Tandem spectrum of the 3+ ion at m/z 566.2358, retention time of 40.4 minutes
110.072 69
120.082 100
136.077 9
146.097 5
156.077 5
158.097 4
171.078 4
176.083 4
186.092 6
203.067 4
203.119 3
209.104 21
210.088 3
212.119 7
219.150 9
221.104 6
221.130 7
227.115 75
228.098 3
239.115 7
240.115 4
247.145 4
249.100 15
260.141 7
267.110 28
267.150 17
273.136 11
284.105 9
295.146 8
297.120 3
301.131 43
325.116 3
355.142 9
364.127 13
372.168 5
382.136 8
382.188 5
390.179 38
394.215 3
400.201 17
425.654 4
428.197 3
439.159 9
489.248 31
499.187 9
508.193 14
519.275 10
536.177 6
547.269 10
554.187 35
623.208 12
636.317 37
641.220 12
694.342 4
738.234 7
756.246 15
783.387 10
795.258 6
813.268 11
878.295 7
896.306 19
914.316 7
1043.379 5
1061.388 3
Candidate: HEDGDSN[+0.9840]GTFFVYHA
Estimated confidence: almost certain, 99%
Chemical formula: C75H97N19O27; Calculated monoisotopic mass: 1695.6801 Da; Precursor mass error: +3.2 ppm; Explained intensity: 83%; Protein: Alpha-globin transcription factor CP2 (TFCP2, Q12800); Location: 415-429; Species: Homo sapiens; Neutral mass: 1695.686 Da
Assignments: 227.115 [y2]; 390.179 [y3]; 489.248 [y4]; 636.317 [y5]; 783.387 [y6]; 267.110 [b2]; 382.136 [b3]; 439.159 [b4]; 554.187 [b5]; 641.220 [b6]; 756.246 [b7]; 813.268 [b8]; 914.316 [b9]; 1061.388 [b10]; 209.104 [y2-H2O]; 372.168 [y3-H2O]; 249.100 [b2-H2O]; 364.127 [b3-H2O]; 536.177 [b5-H2O]; 623.208 [b6-H2O]; 738.234 [b7-H2O]; 795.258 [b8-H2O]; 896.306 [b9-H2O]; 1043.379 [b10-H2O]; 239.115 [a2]; 203.067 [int(DS)]; 219.150 [int(FV-CO)]; 247.145 [int(FV)]; 267.150 [int(FF-CO)]; 273.136 [int(YH-CO)]; 295.146 [int(FF)]; 301.131 [int(YH)]; 394.215 [int(FFV)]; 400.201 [int(VYH)]; 547.269 [int(FVYH)]; 110.072 [H immonium]; 120.082 [F immonium]; 136.077 [Y immonium]

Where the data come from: This one is from Homo sapiens. Fragment ions were generated by HCD.